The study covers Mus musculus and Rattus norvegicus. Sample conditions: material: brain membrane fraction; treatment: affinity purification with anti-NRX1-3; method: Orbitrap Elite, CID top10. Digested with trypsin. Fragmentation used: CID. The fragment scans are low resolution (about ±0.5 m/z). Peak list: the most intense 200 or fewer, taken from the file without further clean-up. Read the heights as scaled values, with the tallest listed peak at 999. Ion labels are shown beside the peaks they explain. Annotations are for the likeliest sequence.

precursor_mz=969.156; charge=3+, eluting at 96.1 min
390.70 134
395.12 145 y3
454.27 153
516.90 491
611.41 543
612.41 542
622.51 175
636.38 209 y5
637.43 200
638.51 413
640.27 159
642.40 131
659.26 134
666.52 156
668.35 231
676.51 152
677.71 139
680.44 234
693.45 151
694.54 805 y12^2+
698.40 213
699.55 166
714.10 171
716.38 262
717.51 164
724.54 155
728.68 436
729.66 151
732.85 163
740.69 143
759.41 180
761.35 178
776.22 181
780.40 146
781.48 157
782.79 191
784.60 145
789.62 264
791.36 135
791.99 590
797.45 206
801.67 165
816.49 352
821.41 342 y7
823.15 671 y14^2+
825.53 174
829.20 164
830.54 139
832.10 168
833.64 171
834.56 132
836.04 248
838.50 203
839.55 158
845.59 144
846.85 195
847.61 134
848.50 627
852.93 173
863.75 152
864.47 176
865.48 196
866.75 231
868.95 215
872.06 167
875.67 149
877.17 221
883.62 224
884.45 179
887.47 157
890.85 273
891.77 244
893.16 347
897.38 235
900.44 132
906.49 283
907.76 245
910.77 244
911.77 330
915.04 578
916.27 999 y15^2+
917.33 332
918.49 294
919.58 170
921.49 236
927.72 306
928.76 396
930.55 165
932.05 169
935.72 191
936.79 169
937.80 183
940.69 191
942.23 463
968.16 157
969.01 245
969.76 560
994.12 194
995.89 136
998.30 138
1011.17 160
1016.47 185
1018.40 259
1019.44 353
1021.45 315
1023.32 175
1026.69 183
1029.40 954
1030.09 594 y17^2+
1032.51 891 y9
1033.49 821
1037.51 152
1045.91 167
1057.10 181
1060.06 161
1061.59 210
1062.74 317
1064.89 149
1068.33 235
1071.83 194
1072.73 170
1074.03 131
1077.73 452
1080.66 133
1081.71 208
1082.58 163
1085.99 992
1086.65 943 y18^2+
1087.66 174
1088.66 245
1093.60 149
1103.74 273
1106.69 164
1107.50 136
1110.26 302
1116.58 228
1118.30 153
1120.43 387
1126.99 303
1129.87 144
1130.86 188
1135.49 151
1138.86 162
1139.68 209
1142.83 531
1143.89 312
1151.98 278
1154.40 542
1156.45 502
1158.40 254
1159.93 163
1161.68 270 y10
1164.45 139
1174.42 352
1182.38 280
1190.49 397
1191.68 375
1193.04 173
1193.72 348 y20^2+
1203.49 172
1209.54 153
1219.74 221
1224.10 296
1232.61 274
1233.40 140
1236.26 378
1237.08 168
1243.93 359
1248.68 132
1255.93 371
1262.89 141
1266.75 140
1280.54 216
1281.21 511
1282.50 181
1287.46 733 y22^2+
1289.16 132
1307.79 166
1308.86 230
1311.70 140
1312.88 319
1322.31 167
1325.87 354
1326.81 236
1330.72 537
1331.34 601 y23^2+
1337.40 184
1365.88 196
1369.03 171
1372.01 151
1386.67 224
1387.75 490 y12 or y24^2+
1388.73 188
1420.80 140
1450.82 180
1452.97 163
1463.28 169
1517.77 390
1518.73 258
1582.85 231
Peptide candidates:
* MLSSTTILVQ(+0.98)WKEPEEPNGQIQGYR, 15%
* MLSSTTILVQWKEPEEPNGQIQGYR isolated at M+1, 10%
* something else, 75%